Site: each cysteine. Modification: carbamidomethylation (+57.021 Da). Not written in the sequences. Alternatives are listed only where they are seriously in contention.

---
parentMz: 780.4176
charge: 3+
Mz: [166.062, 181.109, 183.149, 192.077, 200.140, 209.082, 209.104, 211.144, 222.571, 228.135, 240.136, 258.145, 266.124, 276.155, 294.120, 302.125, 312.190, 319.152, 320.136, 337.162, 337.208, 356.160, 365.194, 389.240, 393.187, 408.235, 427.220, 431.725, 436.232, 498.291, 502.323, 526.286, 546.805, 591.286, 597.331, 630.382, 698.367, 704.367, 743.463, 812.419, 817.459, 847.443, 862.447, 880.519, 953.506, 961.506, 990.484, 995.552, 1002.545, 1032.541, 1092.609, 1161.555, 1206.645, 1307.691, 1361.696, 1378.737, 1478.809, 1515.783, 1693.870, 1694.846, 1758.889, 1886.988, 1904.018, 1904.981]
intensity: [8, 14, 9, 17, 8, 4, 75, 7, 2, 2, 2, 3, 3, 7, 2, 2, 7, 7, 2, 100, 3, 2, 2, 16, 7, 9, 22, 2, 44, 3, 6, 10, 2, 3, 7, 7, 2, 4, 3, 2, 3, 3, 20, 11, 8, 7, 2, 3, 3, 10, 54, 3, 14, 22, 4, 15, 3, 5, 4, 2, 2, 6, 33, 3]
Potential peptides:
1) AHQVPITDVATNPDHLQILEK (confident)
Modified residues: none
Molecular formula: C103H167N29O33
Theoretical neutral mass: 2338.2281 Da
Error: +1.2 ppm
From protein: Phosphoketolase (BJF96_g5862, A0A2J8DGH6)
Residues: 329-349
Organism: Verticillium dahliae
Neutral mass: 2338.231 Da
Labelled peaks: 337.16 = b3, 209.10 = b2, 1092.61 = y9, 436.23 = b4, 1904.02 = y17, 1307.69 = y11, 427.22 = internal PITD, 862.45 = b8, 389.24 = y3, 1378.74 = y12, 1206.65 = y10, 181.11 = a2, 880.52 = y7, 1032.54 = b10, 526.29 = internal PITDV, 183.15 = internal PI-CO, 408.24 = a4, 200.14 = internal QV-CO, 211.14 = internal PI, 630.38 = y5, 276.16 = y2, 961.51 = b9, 319.15 = b3-H2O, 312.19 = internal PIT, 502.32 = y4, 1886.99 = y17-NH3, 1361.70 = y12-NH3, 704.37 = internal PDHLQI, 1693.87 = y15, 591.29 = internal PDHLQ, 258.15 = y2-H2O, 266.12 = internal HQ, 995.55 = y8, 743.46 = y6, 847.44 = y15 2+, 546.81 = y9 2+, 228.14 = internal QV, 365.19 = internal HQV, 320.14 = b3-NH3, 431.73 = b8 2+

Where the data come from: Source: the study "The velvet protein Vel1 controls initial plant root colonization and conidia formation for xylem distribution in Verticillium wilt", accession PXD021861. Sampled organism(s): Verticillium dahliae JR2. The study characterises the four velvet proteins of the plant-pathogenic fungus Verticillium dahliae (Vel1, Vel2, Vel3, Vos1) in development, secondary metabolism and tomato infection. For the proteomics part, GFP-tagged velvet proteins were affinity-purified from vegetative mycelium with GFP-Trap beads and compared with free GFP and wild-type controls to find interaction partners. Experimental condition: strain: JR2; material: mycelium; medium: potato dextrose medium; time: 72 h growth; extract: GFP-Trap affinity pull-down. Digestion protease: trypsin. Acquired on Q Exactive HF. Note that fragments of known charge are reported as if singly charged.